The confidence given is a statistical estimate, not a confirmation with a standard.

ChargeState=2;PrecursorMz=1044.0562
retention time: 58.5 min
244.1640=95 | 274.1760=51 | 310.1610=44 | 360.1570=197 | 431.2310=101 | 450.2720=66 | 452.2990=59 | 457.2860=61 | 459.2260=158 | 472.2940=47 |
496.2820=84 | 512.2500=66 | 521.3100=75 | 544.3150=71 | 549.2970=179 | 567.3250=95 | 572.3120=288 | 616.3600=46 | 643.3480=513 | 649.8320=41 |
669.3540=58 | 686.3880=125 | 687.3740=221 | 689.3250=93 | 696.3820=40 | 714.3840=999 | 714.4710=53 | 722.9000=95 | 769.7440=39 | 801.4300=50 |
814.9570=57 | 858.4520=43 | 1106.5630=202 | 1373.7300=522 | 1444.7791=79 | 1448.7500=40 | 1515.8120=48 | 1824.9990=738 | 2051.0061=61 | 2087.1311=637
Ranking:
* DFPVLAAPAVTFGDITEVPK, probability 99%
Modifications: none | Elemental formula: C98H151N21O29 | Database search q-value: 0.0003 | From protein: RagB/SusD domain protein (Fjoh_0404, A5FMX2) | Precursor neutral mass: 2086.098 Da | Termini: one end was not made by the enzyme | Residues the ladder does not order: D1-F2, P8-V10, T11-F12, D14-V18, P19-K20
Assigned peaks: y2+ at 244.1640, b3+ at 360.1570, a4+ at 431.2310, internal FPVL at 457.2860, b4+ at 459.2260, a5+ at 544.3150, b5+ at 572.3120, b6+ at 643.3480, a7+ at 686.3880, y13++ at 687.3740, b7-H2O+ at 696.3820, b7+ at 714.3840, y14++ at 722.9000, y7+ at 801.4300, y16++ at 814.9570, y8+ at 858.4520, y10+ at 1106.5630, y13+ at 1373.7300, y14+ at 1444.7791, y15+ at 1515.8120, y18+ at 1824.9990

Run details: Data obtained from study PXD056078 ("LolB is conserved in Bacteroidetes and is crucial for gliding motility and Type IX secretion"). The sample analysed here came from Flavobacterium johnsoniae. The protease here was trypsin. MS used: timsTOF Pro.